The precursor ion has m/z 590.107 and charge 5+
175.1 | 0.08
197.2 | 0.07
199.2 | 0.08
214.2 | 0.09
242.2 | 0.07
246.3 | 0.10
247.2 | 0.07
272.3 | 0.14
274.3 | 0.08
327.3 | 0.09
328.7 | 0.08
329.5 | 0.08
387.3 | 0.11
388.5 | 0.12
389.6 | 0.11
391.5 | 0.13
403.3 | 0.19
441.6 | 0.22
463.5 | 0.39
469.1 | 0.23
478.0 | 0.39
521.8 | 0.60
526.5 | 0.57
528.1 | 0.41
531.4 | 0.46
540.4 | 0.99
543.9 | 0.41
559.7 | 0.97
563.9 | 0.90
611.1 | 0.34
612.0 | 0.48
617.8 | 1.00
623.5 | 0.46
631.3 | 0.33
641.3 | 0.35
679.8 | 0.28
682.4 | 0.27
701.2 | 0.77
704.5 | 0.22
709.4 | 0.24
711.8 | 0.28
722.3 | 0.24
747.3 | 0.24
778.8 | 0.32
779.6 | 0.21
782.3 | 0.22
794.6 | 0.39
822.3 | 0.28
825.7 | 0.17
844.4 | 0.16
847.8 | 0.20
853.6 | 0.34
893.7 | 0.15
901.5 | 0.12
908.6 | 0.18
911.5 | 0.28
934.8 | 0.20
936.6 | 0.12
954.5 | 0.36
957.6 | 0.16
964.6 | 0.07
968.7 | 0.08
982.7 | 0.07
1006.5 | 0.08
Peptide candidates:
- KPPRPGAPGH[Carbamidomethyl]LGSLASLSSPADSYNEGVK [30%]
Precursor neutral mass: 2945.499 Da
Fragment assignments:
  540.4 y(10)(2+)
  612.0 b(12)(2+)
  623.5 b(19)(3+)
  911.5 y(8)
  709.4 y(6)
  704.5 b(7)
  847.8 b(17)(2+)
  934.8 b(19)(2+)
  246.3 y(2)
  964.6 y(9)-H2O

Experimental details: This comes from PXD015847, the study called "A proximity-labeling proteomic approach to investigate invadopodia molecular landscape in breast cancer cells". Sample source (organism): Homo sapiens. Conditions of this sample: strain: MDA-MB-231; material: cells; extract: avidin pulldown of biotinylated proteins. Digestion of the proteins employed trypsin. Measurements were performed with LTQ Orbitrap Velos as the instrument. The fragment scans are low resolution (about ±0.5 m/z).